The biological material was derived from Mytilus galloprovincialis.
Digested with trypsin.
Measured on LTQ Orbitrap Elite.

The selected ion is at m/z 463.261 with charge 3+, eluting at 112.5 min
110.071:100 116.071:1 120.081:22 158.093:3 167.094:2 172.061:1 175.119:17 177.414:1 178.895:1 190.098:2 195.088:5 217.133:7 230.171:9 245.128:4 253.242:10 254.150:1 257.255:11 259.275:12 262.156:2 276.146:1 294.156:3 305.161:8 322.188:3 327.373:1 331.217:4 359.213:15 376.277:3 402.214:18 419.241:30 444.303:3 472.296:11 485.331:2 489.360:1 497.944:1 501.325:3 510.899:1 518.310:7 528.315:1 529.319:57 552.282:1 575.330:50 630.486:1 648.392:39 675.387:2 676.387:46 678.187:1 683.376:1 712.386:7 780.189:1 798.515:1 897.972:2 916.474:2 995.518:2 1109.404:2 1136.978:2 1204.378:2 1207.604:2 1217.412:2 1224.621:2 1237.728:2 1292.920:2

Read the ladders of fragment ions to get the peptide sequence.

Precursor record: m/z 463.261 | charge 3+ | neutral mass 1386.761 Da.

From the C-terminus, the y series, with water plus one proton (19.018) as its origin:
y1 175.119: +156.101 = R
y2 322.188: +147.069 = F
y3 419.241: +97.053 = P
y4 518.310: +99.069 = V
y5 575.330: +57.020 = G
y6 712.386: +137.056 = H
y8 916.474: +204.088 = tentatively F + G, order unknown
What is left from the last y ion to MH+: 471.29 = tentatively E + L/I, after taking off the terminal +229.16, order unknown

Reading from the N-terminal end, the b series starts at a proton (1.007):
b1 359.213: +358.206 = E with the terminal +229.16
b2 472.296: +113.083 = L/I
b3 529.319: +57.023 = G
b4 676.387: +147.068 = F

The peptide comes out as [TMT6plex]-ELGFHGVPFR, calculated mass 1386.761 Da. The steps do not tell L from I, so the letters chosen there are not shown by the ladders.

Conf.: 99%
Fragment assignments: 110.071 -> immonium H | 529.319 -> b3 | 575.330 -> y5 | 676.387 -> b4 | 648.392 -> a4 | 419.241 -> y3 | 120.081 -> immonium F | 402.214 -> y3-17 | 175.119 -> y1 | 359.213 -> b1 | 472.296 -> b2 | 230.171 -> tag ion | 305.161 -> y2-17 | 217.133 -> internal-PF-28 | 518.310 -> y4 | 712.386 -> y6 | 195.088 -> internal-HG | 331.217 -> a1 | 245.128 -> internal-PF | 501.325 -> a3 | 322.188 -> y2 | 444.303 -> a2 | 158.093 -> y1-17 | 294.156 -> internal-HGV | 916.474 -> y8 | 167.094 -> internal-HG-28 | 254.150 -> internal-GVP